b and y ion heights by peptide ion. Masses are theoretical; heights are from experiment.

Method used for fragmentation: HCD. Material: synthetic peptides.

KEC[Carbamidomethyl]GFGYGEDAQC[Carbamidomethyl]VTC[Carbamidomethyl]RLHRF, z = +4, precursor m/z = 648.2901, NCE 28
166.086	26	y1
258.145	2	b2
322.187	3	y2
340.147	2	b6^2
416.874	1	y9^3
418.175	5	b3
421.679	3	b7^2
444.735	3	y6^2
450.189	3	b8^2
459.246	3	y3
459.561	5	y10^3
475.197	8	b4
483.240	4	y11^3
495.259	15	y7^2
514.711	3	b9^2
521.582	6	y12^3
544.793	21	y8^2
564.596	2	y13^3
572.224	6	b10^2
583.603	7	y14^3
607.743	1	b11^2
622.265	16	b5
624.808	73	y9^2
637.958	3	y15^3
679.287	49	b6
688.837	70	y10^2
724.356	61	y11^2
781.869	100	y12^2
842.350	27	b7
846.391	24	y13^2
874.901	69	y14^2
899.372	16	b8
956.433	5	y15^2
984.944	3	y16^2
1028.414	4	b9
1143.441	6	b10

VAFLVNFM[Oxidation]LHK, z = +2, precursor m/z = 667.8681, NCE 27
147.113	25	y1
171.113	49	b2
284.172	6	y2
318.181	71	b3
431.265	38	b4
452.739	9	y7^2
509.281	21	y8^2
530.334	7	b5
544.291	7	y4
582.815	92	y9^2
618.334	26	y10^2
691.360	11	y5
805.403	82	y6
904.471	100	y7
1017.555	43	y8

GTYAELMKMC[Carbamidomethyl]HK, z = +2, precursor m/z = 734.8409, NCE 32
147.113	30	y1
159.076	12	b2
284.172	39	y2
322.140	42	b3
393.177	34	b4
417.693	4	y6^2
444.202	49	y3
474.235	12	y7^2
522.219	24	b5
538.756	20	y8^2
574.275	50	y9^2
575.243	72	y4
635.304	20	b6
655.806	59	y10^2
661.788	10	b11^2
703.338	77	y5
766.344	8	b7
834.378	100	y6
894.439	2	b8
947.462	87	y7
1025.479	14	b9
1076.505	70	y8
1147.542	62	y9
1185.510	16	b10
1310.605	16	y10
1322.569	9	b11

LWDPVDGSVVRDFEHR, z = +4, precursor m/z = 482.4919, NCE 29
175.119	6	y1
294.648	1	y4^2
300.171	7	b2
312.178	5	y2
401.207	3	y10^3
415.198	12	b3
479.746	10	y7^2
504.923	21	y13^3
512.250	17	b4
529.281	12	y8^2
543.266	8	y14^3
572.797	9	y9^2
588.289	3	y4
601.307	39	y10^2
611.319	3	b5
658.821	100	y11^2
708.355	16	y12^2
756.881	11	y13^2
814.395	1	y14^2

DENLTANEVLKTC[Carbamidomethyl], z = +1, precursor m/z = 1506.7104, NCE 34
179.048	7	y1
245.077	26	b2
280.096	44	y2
359.120	84	b3
408.191	86	y3
472.204	52	b4
521.275	64	y4
573.251	53	b5
620.344	34	y5
644.289	29	b6
749.386	16	y6
758.332	17	b7
863.429	22	y7
887.374	100	b8
934.466	15	y8
986.443	22	b9
1035.514	9	y9
1099.527	6	b10
1148.598	2	y10
1227.622	2	b11
1262.641	3	y11
1328.669	21	b12
1391.683	2	y12